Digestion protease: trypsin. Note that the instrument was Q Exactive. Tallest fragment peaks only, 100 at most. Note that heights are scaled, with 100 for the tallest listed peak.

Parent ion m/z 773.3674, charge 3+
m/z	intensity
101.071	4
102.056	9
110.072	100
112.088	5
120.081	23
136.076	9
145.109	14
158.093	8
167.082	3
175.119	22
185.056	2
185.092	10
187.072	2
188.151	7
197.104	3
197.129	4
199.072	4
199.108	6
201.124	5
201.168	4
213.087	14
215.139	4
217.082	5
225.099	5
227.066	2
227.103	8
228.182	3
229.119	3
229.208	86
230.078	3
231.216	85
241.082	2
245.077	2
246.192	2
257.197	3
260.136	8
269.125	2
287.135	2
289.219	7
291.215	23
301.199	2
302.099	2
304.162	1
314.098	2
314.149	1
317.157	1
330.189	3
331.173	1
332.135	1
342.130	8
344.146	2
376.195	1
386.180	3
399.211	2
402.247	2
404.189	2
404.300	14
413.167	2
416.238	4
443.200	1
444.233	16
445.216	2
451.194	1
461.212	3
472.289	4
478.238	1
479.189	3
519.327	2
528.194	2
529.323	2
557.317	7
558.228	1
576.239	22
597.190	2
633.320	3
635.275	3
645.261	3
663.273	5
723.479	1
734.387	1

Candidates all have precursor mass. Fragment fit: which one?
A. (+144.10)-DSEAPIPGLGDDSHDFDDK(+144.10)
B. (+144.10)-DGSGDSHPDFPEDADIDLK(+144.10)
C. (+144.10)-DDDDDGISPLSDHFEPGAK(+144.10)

Best fit: B

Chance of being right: 0.90
Annotation: [(110.07, "imm(H)"), (120.08, "imm(F)"), (291.22, "y1"), (576.24, "b5"), (404.30, "y2"), (145.11, "intact tag"), (102.06, "imm(E)"), (260.14, "b1"), (342.13, "int(PED)"), (663.27, "b6"), (635.28, "a6"), (645.26, "b6-H2O"), (461.21, "b4"), (386.18, "b3-H2O"), (528.19, "int(PEDAD)"), (344.15, "int(DID)"), (519.33, "y3"), (404.19, "b3"), (413.17, "int(PEDA)"), (302.10, "int(DAD)"), (443.20, "b4-H2O"), (558.23, "b5-H2O"), (376.20, "a3"), (317.16, "b2")]